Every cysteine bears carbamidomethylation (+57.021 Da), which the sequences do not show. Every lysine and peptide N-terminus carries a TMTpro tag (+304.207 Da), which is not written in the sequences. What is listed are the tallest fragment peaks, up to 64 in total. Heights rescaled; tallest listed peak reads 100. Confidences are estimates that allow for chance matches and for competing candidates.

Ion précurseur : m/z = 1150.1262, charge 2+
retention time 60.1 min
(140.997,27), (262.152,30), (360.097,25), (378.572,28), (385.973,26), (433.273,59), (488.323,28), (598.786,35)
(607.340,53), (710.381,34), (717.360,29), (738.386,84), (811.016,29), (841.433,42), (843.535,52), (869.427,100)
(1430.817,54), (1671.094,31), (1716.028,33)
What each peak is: 869.43: b5, 738.39: b4, 433.27: b1, 1430.82: y12, 607.34: b3, 843.54: y7, 841.43: a5, 262.15: y2, 488.32: y4
Match: QSSMMPFTLEELILLSR (strong, 90%)
Calculated mass: 2298.2288 Da | Precursor mass error: +3.9 ppm | Cleavages seen: 7 of 16 | Protein: Ubiquitin-protein ligase E3C (Ube3c, Q80U95) | Protein's organism: Mus musculus | Precursor neutral mass: 2298.238 Da

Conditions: Species: Mus musculus. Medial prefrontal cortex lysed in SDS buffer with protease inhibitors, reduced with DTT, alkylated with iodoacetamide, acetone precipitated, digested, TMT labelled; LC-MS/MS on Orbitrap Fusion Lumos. The sample: material: medial prefrontal cortex. Proteins were subjected to digestion with trypsin. The experiment used Orbitrap Fusion Lumos as its mass spectrometer.